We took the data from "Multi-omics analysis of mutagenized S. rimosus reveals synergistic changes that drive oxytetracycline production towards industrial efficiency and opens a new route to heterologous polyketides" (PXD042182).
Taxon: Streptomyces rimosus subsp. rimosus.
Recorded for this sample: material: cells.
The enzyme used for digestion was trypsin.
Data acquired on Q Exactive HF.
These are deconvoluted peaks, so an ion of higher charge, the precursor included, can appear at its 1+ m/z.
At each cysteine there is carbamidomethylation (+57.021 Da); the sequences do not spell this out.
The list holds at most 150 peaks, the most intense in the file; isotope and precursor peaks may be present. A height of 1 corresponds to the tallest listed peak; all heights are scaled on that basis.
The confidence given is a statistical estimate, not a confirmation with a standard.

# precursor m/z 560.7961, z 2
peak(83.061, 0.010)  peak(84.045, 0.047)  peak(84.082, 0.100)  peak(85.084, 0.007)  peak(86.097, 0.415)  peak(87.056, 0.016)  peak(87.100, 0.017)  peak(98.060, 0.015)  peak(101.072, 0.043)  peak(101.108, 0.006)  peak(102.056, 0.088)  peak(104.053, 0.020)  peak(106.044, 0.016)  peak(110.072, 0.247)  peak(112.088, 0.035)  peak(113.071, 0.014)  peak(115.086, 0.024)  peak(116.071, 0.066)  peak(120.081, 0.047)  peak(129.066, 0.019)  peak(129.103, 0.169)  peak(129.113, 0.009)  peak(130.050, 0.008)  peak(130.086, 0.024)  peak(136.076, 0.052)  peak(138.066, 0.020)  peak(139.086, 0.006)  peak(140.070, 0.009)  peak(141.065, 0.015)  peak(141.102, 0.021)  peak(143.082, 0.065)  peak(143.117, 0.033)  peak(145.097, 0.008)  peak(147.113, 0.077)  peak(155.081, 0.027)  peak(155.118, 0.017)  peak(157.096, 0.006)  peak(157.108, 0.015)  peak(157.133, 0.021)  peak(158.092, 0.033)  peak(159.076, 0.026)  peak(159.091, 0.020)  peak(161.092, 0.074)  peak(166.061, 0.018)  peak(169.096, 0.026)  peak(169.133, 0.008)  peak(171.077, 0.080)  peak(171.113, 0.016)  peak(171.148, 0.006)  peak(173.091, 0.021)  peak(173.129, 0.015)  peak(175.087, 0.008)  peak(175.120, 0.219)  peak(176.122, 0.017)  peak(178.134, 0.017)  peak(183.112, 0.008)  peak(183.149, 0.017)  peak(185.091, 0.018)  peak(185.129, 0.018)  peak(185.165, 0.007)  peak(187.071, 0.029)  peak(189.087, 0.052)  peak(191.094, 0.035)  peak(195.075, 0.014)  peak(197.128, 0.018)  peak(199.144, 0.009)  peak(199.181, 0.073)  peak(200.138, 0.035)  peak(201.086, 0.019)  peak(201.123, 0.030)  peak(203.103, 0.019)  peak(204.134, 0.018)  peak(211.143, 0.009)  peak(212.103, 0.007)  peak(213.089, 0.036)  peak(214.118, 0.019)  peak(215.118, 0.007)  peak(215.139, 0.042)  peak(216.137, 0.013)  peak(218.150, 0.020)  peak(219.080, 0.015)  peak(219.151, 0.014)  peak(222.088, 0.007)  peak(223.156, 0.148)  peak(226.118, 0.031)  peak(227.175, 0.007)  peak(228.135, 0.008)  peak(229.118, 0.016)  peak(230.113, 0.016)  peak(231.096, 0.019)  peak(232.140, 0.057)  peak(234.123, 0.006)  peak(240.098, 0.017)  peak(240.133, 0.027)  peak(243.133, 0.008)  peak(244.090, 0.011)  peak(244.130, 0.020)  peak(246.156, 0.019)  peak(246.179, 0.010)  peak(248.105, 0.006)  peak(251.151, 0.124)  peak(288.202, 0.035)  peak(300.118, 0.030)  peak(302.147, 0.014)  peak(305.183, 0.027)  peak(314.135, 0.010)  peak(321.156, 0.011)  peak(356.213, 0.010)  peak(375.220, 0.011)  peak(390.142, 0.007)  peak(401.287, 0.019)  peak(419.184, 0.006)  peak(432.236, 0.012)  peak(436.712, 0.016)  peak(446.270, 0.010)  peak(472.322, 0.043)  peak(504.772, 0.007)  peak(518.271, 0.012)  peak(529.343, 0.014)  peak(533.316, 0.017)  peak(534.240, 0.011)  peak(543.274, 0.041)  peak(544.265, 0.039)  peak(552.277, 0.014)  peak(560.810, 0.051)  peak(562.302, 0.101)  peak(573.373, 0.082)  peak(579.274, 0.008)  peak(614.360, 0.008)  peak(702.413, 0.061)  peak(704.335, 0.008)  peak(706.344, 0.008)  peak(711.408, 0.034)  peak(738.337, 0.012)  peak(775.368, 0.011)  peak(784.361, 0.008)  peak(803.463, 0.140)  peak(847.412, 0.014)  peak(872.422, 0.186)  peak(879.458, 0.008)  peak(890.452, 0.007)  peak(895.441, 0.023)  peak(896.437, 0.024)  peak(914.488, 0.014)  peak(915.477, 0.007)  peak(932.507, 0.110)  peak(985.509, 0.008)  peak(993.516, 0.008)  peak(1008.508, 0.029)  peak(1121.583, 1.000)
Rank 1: STETETALLR
Conf.: firm
Could also be: none in contention
Mods: none; Elemental formula: C46H81N13O19; Calculated monoisotopic mass: 1119.5772 Da; Intensity explained: 28%; From protein: Bacterial regulatory protein, LuxR family (SRIMR7_41455, A0ABY3ZE89); Protein positions: 23-32; Taxon: Streptomyces rimosus; Stretches of unproven order: S1-T2
Fragment matches: immonium E-H2O 84.045, immonium L/I 86.097, immonium L/I 13C 87.100, immonium E 102.056, immonium R-NH3 112.088, immonium R 129.113, y1-H2O 157.108, y1-NH3 158.092, a2 161.092, b2-H2O 171.077, y1 175.120, y1 13C 176.122, b2 189.087, y2 288.202, b3-H2O 300.118, y3 401.287, y4 472.322, precursor-NH3^2 552.277, y5 573.373, y6 702.413, y7 803.463, y8-H2O 914.488, y8-NH3 915.477, y8 932.507